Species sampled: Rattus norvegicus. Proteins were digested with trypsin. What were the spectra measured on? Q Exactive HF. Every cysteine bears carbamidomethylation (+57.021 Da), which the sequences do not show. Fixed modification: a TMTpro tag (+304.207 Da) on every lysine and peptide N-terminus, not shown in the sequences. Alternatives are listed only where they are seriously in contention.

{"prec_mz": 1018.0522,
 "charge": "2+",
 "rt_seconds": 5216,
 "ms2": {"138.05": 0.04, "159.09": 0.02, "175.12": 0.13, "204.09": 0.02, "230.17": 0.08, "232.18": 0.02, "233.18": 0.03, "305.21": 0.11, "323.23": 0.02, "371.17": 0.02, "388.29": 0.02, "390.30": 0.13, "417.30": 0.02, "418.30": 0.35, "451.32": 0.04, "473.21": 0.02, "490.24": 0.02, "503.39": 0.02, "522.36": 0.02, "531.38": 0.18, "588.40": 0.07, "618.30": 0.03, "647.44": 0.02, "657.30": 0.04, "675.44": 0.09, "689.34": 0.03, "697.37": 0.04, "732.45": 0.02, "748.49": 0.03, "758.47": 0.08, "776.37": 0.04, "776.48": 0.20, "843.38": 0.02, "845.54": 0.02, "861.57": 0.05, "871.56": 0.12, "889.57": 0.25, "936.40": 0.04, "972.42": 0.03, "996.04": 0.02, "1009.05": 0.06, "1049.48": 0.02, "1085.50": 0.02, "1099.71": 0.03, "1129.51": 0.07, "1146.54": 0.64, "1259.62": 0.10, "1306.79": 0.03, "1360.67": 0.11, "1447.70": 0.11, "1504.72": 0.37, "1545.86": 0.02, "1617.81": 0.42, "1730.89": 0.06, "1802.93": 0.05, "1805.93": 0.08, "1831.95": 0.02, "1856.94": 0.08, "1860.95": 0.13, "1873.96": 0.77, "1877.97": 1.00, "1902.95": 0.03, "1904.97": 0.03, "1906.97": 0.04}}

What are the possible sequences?
LLGSTIPLCSAQWER
Reliability: very strong

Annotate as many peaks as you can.
imm. W (159.09), y1 (175.12), cleaved tag (305.21), int PLC (371.17), a1 (390.30), b1 (418.30), y3-NH3 (473.21), y3 (490.24), a2 (503.39), b2 (531.38), b3 (588.40), y4 (618.30), a4 (647.44), int PLCSAQ (657.30), b4 (675.44), y5 (689.34), a5 (748.49), b5-H2O (758.47), y6 (776.37), b5 (776.48), a6 (861.57), b6-H2O (871.56), b6 (889.57), y7 (936.40), prec-H2O 2+ (1009.05), y8 (1049.48), b8 (1099.71), y9-NH3 (1129.51), y9 (1146.54), y10 (1259.62), y11 (1360.67), y12 (1447.70), y13 (1504.72), b12 (1545.86), y14 (1617.81)